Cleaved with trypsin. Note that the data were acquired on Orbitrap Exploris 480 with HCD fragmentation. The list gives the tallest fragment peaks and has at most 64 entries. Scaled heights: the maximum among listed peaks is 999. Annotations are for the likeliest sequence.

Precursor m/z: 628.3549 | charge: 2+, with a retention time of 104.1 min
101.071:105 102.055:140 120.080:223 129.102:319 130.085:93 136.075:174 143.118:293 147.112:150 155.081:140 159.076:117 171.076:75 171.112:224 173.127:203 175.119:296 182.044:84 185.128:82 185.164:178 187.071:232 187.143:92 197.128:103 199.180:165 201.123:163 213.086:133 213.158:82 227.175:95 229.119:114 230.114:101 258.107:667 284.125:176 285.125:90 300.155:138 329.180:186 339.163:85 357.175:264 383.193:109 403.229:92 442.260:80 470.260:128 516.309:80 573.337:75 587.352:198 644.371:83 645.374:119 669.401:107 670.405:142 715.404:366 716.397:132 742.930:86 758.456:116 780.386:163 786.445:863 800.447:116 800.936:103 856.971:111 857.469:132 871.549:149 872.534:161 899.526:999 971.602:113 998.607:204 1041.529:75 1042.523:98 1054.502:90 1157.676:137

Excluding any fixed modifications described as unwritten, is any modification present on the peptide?
Yes, the peptide bears deamidation on N1.

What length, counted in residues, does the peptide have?
It has 12 residues.

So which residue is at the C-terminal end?
R (arginine).

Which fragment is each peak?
{"y1 +R": 175.119, "y3 +ID": 403.229, "y4 +L": 516.309, "y5 +A": 587.352, "y6 +Q": 715.404, "y7 +A": 786.445, "y8 +L": 899.526, "y9 +V": 998.607, "b2 +N[Deamidated]A": 187.071, "b3 +A": 258.107, "b4 +V": 357.175, "b5 +L": 470.260, "b4-H2O": 339.163, "a2": 159.076, "a3": 230.114, "a4": 329.180, "int AV-CO": 143.118, "int AV": 171.112, "int LA": 185.128, "int VL-CO": 185.164, "int LI-CO": 199.180, "int ID-CO": 201.123, "int VL": 213.158, "int LI": 227.175, "int ID": 229.119, "Imm-Q": 101.071}

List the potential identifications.
N[Deamidated]AAVLAQALIDR
Probability correct: 99%